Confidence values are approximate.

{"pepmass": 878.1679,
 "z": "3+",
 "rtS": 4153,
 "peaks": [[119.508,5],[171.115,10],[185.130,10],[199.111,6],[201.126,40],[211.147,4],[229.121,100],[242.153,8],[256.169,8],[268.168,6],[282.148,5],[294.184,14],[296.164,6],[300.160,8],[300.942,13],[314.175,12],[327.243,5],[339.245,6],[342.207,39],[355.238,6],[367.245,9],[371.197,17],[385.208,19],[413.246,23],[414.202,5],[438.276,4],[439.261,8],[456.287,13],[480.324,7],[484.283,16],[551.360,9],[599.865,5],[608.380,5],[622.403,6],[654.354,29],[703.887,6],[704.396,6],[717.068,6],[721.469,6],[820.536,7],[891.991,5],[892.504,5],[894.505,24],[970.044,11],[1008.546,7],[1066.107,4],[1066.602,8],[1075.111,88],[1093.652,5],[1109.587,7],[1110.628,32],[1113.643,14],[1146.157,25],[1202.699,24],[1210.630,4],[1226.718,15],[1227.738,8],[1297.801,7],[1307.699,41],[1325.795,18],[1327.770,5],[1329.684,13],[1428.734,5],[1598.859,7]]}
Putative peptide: none found
Precursor neutral mass: 2631.482 Da

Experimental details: Experimental condition: material: bacterial cells; medium: meat simulation medium; time: exponential growth phase. Cleavage enzyme: trypsin. The peptide ions were fragmented by HCD; the mass spectrometer was Q Exactive HF-X.